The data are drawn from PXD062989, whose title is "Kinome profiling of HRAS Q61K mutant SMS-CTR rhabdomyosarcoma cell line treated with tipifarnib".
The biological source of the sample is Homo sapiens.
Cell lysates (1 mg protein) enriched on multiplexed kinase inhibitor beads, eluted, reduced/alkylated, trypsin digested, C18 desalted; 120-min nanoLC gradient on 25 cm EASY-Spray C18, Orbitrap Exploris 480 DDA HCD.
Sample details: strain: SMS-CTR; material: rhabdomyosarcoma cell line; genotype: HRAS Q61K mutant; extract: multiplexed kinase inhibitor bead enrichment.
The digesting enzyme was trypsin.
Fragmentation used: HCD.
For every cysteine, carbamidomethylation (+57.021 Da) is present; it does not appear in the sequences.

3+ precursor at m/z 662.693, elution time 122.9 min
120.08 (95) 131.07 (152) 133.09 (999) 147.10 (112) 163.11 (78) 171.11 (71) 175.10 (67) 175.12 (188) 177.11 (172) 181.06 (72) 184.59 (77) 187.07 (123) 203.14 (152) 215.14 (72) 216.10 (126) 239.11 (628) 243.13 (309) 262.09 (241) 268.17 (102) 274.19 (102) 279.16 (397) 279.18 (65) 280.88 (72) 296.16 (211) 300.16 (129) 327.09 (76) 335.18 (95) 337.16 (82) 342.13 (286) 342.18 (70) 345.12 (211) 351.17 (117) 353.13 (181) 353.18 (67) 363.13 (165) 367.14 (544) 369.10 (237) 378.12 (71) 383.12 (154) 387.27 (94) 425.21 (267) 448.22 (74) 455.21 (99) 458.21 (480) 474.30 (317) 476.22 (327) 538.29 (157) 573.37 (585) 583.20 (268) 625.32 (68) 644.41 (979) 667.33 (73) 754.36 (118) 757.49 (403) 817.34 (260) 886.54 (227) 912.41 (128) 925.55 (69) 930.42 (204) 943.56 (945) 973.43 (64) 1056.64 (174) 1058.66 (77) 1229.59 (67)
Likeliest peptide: NM[+15.9949]TIPEDILGEIAVSIVR
Confidence: 99%
PTMs: oxidation on M2
Formula: C86H148N22O29S
Calculated mass: 1985.0503 Da
Explained intensity: 54%
From protein: Dual specificity mitogen-activated protein kinase kinase 3 (MAP2K3, P46734)
Position in protein: 158-175
Species: Homo sapiens
Measured neutral mass: 1985.057 Da
Order not fixed by the main ion series: N1-M2, P5-D7
Fragment ions:
mz,ion
171.11,int(LG)
175.12,y1
187.07,int(GE)
215.14,int(TI)
243.13,int(EI)
262.09,b2
274.19,y2
300.16,int(LGE)
342.13,int(PED)
345.12,b3-H2O
363.13,b3
387.27,y3
448.22,a4
455.21,int(IPED)
458.21,b4-H2O
474.30,y4
476.22,b4
573.37,y5
625.32,int(PEDILG)
644.41,y6
757.49,y7
817.34,b7
886.54,y8
912.41,b8-H2O
925.55,y9-H2O
930.42,b8
943.56,y9
1056.64,y10